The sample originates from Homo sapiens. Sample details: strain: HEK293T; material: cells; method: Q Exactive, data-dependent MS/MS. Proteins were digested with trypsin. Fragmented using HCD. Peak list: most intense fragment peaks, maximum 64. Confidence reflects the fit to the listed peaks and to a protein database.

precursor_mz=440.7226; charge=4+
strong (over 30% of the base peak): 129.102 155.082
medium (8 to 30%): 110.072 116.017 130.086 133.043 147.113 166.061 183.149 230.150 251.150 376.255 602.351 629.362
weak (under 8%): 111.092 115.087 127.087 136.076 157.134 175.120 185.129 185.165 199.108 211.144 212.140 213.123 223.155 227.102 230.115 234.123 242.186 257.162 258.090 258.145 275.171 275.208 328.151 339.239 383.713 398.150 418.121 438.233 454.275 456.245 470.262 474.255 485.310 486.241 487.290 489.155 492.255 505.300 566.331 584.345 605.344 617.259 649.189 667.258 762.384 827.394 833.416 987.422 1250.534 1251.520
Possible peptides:
  [+43.0058]-KPLKPC[+57.0215]C[+57.0215]AC[+57.0215]PETKK (confidence 99%)
Molecular formula: C73H126N22O22S3
Error: +1.9 ppm
Bonds covered: 8 of 13
Protein match: Cytochrome c oxidase copper chaperone (COX17, Q14061)
Fragment assignments:
y1	147.113
y2	275.208
y3	376.255
y4	505.300
y5	602.351
y6	762.384
y7	833.416
y10	1250.534
y1-18	129.102
y1-17	130.086
y4-18	487.290
y5-18	584.345
y10-17^2+	617.259
b2-18	251.150
int. PET	328.151
int. PLK	339.239
int. PC[+57.0215]C[+57.0215]	418.121
int. PETK	456.245
int. PC[+57.0215]C[+57.0215]A	489.155
int. PC[+57.0215]C[+57.0215]AC[+57.0215]	649.189
immonium C(cam)	133.043